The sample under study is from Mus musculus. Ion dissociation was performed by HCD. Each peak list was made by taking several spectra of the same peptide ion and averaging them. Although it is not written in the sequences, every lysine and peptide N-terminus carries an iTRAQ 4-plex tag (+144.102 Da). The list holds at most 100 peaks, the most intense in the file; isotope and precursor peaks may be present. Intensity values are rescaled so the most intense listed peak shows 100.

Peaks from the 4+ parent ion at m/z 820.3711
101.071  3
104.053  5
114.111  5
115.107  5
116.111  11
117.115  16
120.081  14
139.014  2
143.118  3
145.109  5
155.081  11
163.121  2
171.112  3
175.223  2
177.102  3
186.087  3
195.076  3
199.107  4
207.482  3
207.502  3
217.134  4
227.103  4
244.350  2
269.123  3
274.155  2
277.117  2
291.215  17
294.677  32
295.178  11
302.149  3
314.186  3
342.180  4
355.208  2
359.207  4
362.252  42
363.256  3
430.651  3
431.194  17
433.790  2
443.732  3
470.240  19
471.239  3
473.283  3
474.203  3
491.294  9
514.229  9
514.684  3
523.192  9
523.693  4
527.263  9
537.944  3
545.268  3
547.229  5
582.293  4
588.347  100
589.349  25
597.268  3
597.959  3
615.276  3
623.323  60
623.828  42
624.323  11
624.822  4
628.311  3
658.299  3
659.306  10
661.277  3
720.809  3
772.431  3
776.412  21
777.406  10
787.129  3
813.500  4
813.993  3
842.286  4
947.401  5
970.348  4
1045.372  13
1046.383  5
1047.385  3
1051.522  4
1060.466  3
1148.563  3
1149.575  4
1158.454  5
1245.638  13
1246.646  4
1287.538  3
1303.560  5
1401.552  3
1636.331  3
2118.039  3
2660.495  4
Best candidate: MDSS[+79.9663]NTQGIENPGFETTPPFQGMPEAK
ID confidence: possible
Also possible: MDS[+79.9663]SNTQGIENPGFETTPPFQGMPEAK (possible)
Localization is not certain.
Annotated peaks (top candidate):
101.071 → imm Q
104.053 → imm M
114.111 → reporter
115.107 → reporter
116.111 → reporter
117.115 → reporter
120.081 → imm F
143.118 → GI-CO internal
145.109 → cleaved tag
155.081 → PG internal
171.112 → GI internal
186.087 → QG internal
199.107 → TP internal
227.103 → PE internal
269.123 → NPG internal
277.117 → FE internal
291.215 → y(1)
294.677 → y(4)^2
295.178 → y(4)^2 M+1
302.149 → PGF internal
342.180 → PPF internal
362.252 → y(2)
363.256 → y(2) M+1
431.194 → PGFE internal
443.732 → y(7)-H2O^2
470.240 → PPFQ internal
471.239 → PPFQ internal M+1
473.283 → y(3)-H2O
491.294 → y(3)
527.263 → PPFQG internal
547.229 → b(4)-H3PO4
588.347 → y(4)
589.349 → y(4) M+1
623.323 → y(10)^2
623.828 → y(10)^2 M+1
624.323 → y(10)^2 M+2
624.822 → y(10)^2 M+3
658.299 → PPFQGM internal
661.277 → b(5)-H3PO4
776.412 → y(6)
777.406 → y(6) M+1
842.286 → b(6)-H2O
947.401 → b(8)-H3PO4
970.348 → b(7)-H2O
1045.372 → b(8)
1046.383 → b(8) M+1
1047.385 → b(8) M+2
1051.522 → y(8)
1060.466 → b(9)-H3PO4
1158.454 → b(9)
1245.638 → y(10)
1246.646 → y(10) M+1
1303.560 → b(11)-H3PO4
1401.552 → b(11)